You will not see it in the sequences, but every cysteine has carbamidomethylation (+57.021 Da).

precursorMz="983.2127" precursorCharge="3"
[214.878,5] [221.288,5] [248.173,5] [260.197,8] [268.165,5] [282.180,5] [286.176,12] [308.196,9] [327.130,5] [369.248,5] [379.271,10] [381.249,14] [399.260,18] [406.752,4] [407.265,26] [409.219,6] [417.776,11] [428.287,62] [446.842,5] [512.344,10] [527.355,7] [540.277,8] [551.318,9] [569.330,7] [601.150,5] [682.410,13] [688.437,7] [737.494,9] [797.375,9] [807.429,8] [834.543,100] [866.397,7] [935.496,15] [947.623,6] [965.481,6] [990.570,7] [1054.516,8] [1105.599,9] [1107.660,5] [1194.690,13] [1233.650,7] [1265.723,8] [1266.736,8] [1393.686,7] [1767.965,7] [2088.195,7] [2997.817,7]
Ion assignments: 260.197 = y_2, 268.165 = internal VPA, 282.180 = internal PAI, 286.176 = internal ITA, 308.196 = internal LPP, 369.248 = y_7(2+), 381.249 = b_4-18, 399.260 = b_4, 407.265 = internal PPLV, 417.776 = y_8(2+), 428.287 = y_4, 512.344 = b_5, 527.355 = y_5, 540.277 = internal PSQQV, 682.410 = b_7-18, 737.494 = y_7, 834.543 = y_8, 947.623 = y_9, 1107.660 = y_10, 1194.690 = y_11, 1265.723 = y_12, 1266.736 = y_12 13C
Top hit: LITALSTPSQQVQESVASCLPPLVPAIK (confidence 90%)
Mods: only the fixed ones; Precursor mass error: +2.1 ppm; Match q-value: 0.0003; Taxon: Sparus aurata; Measured neutral mass: 2946.616 Da; Order not fixed by the main ion series: L1-A4, S6-V16, P22-L23, P25-A26, I27-K28

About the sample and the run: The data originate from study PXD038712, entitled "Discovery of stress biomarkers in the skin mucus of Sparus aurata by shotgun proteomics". This one is from Sparus aurata. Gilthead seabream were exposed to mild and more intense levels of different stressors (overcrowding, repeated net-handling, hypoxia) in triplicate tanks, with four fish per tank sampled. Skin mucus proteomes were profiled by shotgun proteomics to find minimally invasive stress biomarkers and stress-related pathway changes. Sample conditions: material: skin mucus; treatment: hypoxia. The digest was prepared with trypsin. MS used: Q Exactive.